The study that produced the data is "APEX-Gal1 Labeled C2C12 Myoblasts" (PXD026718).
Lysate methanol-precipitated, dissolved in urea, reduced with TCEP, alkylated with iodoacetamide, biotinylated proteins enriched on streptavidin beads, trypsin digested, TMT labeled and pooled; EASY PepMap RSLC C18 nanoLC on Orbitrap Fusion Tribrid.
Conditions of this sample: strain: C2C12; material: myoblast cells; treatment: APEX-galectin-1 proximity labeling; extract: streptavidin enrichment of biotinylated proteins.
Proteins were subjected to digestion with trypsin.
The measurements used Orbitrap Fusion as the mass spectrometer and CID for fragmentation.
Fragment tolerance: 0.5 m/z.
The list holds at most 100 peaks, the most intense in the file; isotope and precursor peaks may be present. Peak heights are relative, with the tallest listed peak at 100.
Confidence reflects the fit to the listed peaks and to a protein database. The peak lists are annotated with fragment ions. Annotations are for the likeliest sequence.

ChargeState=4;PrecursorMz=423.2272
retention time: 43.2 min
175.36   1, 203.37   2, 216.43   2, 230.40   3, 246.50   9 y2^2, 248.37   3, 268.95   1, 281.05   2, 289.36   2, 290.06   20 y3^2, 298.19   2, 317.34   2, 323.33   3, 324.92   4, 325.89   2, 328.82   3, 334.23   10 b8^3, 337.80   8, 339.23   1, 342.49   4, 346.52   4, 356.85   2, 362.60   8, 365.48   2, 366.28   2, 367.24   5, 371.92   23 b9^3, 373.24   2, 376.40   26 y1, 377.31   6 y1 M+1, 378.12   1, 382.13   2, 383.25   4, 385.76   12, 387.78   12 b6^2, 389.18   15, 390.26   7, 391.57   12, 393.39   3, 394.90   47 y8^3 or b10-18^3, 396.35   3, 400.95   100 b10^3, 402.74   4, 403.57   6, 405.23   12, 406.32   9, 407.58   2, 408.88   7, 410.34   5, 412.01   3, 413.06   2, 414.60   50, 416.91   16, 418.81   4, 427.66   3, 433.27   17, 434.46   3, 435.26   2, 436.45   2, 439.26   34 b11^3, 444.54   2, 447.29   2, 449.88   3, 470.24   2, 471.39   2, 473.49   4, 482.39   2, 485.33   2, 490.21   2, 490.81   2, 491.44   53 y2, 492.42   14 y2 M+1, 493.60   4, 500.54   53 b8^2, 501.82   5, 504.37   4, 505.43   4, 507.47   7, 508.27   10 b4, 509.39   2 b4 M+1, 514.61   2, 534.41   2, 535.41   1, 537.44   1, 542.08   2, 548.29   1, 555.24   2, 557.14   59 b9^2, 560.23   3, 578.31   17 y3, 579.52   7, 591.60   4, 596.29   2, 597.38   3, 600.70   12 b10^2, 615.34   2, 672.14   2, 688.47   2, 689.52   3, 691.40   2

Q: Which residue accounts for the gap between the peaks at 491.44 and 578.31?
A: Between the peaks lies a gap of 86.87, matching serine (S), for which the residue mass is 87.03.

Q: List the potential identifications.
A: DRVHHEPQLSDK(tmt) [99%]

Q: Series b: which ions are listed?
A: b4, b6, b8, b9, b10 and b11.

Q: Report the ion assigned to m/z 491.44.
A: The peak at m/z 491.44 comes from y2, that is, the last 2 residues (DK), charge 1+.

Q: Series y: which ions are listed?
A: y1, y2 and y3.